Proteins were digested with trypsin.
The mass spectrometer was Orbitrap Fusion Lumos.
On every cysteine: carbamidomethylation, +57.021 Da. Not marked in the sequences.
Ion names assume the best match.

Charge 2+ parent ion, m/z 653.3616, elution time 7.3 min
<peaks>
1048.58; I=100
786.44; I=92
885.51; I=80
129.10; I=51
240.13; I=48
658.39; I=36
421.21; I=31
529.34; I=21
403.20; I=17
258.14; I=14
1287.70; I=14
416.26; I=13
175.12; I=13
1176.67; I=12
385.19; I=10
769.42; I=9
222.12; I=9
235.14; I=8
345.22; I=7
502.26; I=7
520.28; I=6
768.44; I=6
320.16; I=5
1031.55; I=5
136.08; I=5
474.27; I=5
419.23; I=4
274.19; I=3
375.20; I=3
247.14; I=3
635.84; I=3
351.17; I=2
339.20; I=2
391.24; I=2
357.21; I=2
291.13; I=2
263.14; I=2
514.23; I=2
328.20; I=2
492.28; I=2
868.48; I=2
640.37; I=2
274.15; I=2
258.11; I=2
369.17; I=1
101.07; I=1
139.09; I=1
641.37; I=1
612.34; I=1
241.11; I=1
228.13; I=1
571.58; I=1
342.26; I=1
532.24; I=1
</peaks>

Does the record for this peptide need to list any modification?
None.

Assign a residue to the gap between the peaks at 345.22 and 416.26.
Observed difference: 71.04. Matching residue: alanine (A). Residue mass: 71.04.

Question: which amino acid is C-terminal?
Residue: arginine (R).

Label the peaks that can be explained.
y1 (175.12), y2 (274.19), y3 (345.22), y4 (416.26), y5 (529.34), y6 (658.39), y7 (786.44), y8 (885.51), y9 (1048.58), y10 (1176.67), b2 (258.14), b3 (421.21), b4 (520.28), y3-NH3 (328.20), y6-H2O (640.37), y6-NH3 (641.37), y7-H2O (768.44), y7-NH3 (769.42), y8-NH3 (868.48), y9-NH3 (1031.55), b2-H2O (240.13), b3-H2O (403.20), b4-H2O (502.26), a4 (492.28), internal-VQ (228.13), internal-YV-CO (235.14), internal-YV (263.14), internal-KYV (391.24), Q immonium (101.07), Y immonium (136.08)

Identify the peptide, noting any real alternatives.
1. EKYVQELAAVR [almost certain, 99%]